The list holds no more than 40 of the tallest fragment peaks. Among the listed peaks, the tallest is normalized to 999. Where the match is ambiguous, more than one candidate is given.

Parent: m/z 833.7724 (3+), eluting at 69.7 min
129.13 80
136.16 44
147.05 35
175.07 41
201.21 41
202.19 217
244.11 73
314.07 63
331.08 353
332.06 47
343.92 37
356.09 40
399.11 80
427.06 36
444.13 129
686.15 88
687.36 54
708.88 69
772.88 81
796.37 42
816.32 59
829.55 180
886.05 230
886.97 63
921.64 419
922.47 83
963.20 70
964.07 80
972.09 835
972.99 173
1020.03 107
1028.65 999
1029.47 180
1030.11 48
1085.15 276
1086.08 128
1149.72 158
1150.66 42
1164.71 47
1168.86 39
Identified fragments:
ion	m/z
y1	175.07
y6^2	343.92
y12^2	708.88
y13^2	772.88
y14^2	829.55
y15^2	886.05
y16^2	921.64
y17^2	972.09
y18^2	1028.65
y19^2	1085.15
y20^2	1149.72
b2	202.19
b3	331.08
b4	444.13
b3-NH3	314.07
b4-NH3	427.06
y6 or y18^3	686.15
y18-NH3^2 or y18-H2O^2	1020.03
Best match: SNEILTAIIQGMRKEEPSNNVR
Probability correct: 99%
Elemental formula: C104H179N33O36S
Explained intensity: 74%
Bond coverage: 11 of 21
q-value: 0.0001
Precursor neutral mass: 2498.295 Da
Residues the ladder does not order: S1-N2, G11-E16, P17-V21

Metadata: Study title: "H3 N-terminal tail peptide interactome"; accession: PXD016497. The origin of the sample is Xenopus laevis. The sample: material: egg extract; extract: biotinylated H3.3 N-terminal tail peptide pull-down, streptavidin beads. Digestion of the proteins employed trypsin. Instrument: Orbitrap Fusion, HCD. MS2 resolution: low (0.5 m/z tolerance).